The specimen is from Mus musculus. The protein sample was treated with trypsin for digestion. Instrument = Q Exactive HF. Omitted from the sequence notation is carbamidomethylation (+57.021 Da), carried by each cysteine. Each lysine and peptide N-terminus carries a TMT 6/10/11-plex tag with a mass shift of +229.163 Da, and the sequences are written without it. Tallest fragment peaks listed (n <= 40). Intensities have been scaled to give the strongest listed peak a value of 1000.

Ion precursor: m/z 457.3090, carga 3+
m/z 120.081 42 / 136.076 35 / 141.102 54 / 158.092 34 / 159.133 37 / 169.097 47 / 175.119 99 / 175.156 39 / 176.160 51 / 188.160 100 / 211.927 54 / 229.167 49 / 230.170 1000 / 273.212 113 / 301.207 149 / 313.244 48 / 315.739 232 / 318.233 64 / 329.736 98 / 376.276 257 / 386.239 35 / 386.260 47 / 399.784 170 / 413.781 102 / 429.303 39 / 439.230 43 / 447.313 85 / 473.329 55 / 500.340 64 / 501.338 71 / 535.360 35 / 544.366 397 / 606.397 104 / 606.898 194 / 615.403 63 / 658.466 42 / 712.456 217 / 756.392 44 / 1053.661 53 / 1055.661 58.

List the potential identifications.
AKPAPAK (prob. 0.99)

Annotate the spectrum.
tag ion at 230.170; a1 at 273.212; b1 at 301.207; b2^2 at 329.736; y1 at 376.276; b4^2 at 413.781; y2-H2O at 429.303; y2 at 447.313; y6^2 at 535.360; y3 at 544.366; y4 at 615.403; b2 at 658.466; y5 at 712.456